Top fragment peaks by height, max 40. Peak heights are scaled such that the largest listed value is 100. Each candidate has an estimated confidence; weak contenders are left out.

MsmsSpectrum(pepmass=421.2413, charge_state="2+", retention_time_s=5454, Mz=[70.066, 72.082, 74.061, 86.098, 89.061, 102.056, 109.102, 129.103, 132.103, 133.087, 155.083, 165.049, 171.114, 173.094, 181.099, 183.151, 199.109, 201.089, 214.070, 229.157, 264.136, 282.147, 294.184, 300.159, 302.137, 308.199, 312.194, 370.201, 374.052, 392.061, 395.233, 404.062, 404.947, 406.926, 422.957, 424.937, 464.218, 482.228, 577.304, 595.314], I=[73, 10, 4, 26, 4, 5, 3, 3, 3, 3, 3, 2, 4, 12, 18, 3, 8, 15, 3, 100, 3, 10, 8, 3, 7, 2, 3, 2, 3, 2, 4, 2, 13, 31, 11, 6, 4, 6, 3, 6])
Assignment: AETPTIPL
Match probability: 98%
Competing matches: none in contention
Monoisotopic mass: 840.4593 Da; Error: +10.4 ppm; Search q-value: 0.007; Species: Homo sapiens
Ion assignments: 70.066 = immonium P, 74.061 = immonium T, 86.098 = immonium L/I, 102.056 = immonium E, 132.103 = y1, 171.114 = internal-TP-28, 173.094 = a2, 181.099 = internal-TP-18, 199.109 = internal-TP, 201.089 = b2, 229.157 = y2, 282.147 = internal-TPT-18, 294.184 = internal-PTI-18, 300.159 = internal-TPT, 302.137 = b3, 312.194 = internal-PTI, 482.228 = b5-18, 595.314 = b6-18

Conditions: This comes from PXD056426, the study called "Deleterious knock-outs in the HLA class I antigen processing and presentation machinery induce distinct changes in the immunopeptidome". Material from Homo sapiens was analysed. Sample conditions: strain: HAP1; material: cultured cells; extract: HLA class I immunopeptides (W6/32 immunoprecipitation). Protease digestion: not performed. Acquired on Q Exactive HF with HCD.